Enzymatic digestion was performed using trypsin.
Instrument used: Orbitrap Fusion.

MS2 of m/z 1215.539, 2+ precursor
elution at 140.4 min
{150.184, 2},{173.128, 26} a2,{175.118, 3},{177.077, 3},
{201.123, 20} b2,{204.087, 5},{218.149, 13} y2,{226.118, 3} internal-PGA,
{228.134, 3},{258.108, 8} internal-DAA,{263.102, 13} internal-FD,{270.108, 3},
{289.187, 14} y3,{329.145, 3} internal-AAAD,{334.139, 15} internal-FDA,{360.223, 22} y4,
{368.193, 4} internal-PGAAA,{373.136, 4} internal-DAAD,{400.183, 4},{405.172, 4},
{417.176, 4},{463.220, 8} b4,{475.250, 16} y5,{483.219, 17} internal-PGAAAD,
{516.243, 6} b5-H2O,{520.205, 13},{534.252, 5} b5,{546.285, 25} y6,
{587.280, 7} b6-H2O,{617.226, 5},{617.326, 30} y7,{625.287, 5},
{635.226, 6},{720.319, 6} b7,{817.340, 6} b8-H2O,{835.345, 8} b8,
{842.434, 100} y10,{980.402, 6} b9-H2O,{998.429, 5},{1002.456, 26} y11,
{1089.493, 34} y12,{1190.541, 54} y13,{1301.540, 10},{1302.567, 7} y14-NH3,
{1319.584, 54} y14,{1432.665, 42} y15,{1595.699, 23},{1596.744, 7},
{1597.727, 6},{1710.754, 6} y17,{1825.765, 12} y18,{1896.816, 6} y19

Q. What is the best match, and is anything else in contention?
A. TVFDAADDYLETSC(+57.02)PGAAADAAAK, 0.99

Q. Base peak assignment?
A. The peak at m/z 842.434 is the ion y10, which here means the last 10 residues (PGAAADAAAK), charge 1+.

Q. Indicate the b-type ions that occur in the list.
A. b2, b4, b5, b7 and b8.

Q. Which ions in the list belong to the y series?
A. y2, y3, y4, y5, y6, y7, y10, y11, y12, y13, y14, y15, y17, y18 and y19.

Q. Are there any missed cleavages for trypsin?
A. None.